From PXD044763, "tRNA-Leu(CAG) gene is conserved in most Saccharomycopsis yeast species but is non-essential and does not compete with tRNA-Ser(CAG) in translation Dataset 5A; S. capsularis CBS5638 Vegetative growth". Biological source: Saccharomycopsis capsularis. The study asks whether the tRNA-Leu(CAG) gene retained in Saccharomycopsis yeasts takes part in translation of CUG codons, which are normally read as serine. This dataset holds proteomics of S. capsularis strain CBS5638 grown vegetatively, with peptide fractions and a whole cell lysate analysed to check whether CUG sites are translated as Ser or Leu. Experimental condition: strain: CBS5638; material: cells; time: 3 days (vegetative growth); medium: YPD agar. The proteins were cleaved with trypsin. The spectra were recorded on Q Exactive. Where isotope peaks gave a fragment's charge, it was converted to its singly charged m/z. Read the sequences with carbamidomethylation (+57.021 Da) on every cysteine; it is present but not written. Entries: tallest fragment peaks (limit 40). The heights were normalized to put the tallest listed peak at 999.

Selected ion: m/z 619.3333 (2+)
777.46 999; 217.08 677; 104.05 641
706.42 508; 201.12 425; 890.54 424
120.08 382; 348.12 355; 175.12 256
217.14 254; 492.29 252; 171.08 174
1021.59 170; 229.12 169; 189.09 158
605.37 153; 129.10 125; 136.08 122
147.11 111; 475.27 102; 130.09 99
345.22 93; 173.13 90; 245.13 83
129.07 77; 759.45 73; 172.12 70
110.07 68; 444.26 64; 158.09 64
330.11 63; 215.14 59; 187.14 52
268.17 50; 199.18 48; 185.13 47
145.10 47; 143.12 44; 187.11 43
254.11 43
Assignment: TDMLATIFGLR - 99%
Elemental formula: C55H92N14O16S
Mass error: -1.3 ppm
Matched intensity: 76%
Bonds covered: 8 of 10
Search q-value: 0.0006
Ion assignments: 104.05 = immonium M | 120.08 = immonium F | 158.09 = y1-NH3 | 175.12 = y1 | 185.13 = internal LA | 187.14 = internal TI-CO | 189.09 = a2 | 215.14 = internal TI | 217.08 = b2 | 217.14 = internal ML-CO | 245.13 = internal ML | 330.11 = b3-H2O | 345.22 = y3 | 348.12 = b3 | 475.27 = y4-NH3 | 492.29 = y4 | 605.37 = y5 | 706.42 = y6 | 759.45 = y7-H2O | 777.46 = y7 | 890.54 = y8 | 1021.59 = y9